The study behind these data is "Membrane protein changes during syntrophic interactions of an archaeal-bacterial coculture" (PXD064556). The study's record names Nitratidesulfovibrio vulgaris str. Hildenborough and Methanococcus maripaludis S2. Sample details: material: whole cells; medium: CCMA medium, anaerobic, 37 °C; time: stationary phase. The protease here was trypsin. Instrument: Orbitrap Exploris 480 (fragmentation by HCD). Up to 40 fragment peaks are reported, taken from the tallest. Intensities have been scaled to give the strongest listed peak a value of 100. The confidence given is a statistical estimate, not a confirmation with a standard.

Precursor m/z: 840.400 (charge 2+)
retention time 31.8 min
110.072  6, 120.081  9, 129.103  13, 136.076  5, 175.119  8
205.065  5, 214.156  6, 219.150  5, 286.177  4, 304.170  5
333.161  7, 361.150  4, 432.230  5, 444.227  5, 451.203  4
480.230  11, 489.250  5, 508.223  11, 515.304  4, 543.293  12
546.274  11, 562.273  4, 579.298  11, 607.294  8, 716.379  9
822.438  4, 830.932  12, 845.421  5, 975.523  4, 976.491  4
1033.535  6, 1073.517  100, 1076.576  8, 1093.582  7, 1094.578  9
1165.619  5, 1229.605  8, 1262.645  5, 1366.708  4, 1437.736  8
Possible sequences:
#1 VFGM[Oxidation]GVPMEGLGGPMGK (probable)
Theoretical neutral mass: 1678.7881 Da | Share of listed intensity explained: 66% | Backbone bonds with an ion: 9 of 16 | Species: Methanococcus maripaludis | Measured neutral mass: 1678.785 Da
Assignments:
mz,ion
432.230,y4
489.250,y5
546.274,y6
716.379,y8
845.421,y9
1073.517,y11
1229.605,y13
304.170,b3
451.203,b4
508.223,b5
607.294,b6
129.103,y1-H2O
444.227,b5-CH4SO
543.293,b6-CH4SO
219.150,a2
480.230,a5
579.298,a6
205.065,int(GM[Oxidation])
120.081,immonium F